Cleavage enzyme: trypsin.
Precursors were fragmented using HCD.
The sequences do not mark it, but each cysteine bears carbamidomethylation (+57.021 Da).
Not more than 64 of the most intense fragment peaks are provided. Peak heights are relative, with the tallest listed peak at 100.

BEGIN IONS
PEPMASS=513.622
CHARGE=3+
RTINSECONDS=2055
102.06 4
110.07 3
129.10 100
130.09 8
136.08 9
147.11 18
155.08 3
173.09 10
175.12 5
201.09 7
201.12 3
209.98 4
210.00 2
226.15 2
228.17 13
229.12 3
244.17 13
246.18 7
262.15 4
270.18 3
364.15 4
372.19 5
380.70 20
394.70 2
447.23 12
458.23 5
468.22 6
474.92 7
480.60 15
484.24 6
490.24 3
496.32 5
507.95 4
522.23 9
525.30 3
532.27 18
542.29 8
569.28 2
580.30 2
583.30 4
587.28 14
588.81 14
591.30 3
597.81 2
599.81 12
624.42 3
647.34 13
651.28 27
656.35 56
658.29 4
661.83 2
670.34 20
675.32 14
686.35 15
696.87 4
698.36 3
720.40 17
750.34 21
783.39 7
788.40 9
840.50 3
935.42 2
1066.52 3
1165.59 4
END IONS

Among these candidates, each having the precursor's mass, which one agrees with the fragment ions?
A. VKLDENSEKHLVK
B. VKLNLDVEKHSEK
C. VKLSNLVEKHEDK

Answer: A

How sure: 99%
Marked peaks:
102.06 imm(E)
110.07 imm(H)
129.10 y1-H2O+
130.09 y1-NH3+
147.11 y1+
228.17 b2+
246.18 y2+
480.60 y12+++
496.32 y4+
507.95 precursor-NH3+++
542.29 y9++
591.30 y10-NH3++
599.81 y10++
624.42 y5+
647.34 b11++
656.35 y11++
696.87 b12++
720.40 y12++
840.50 y7+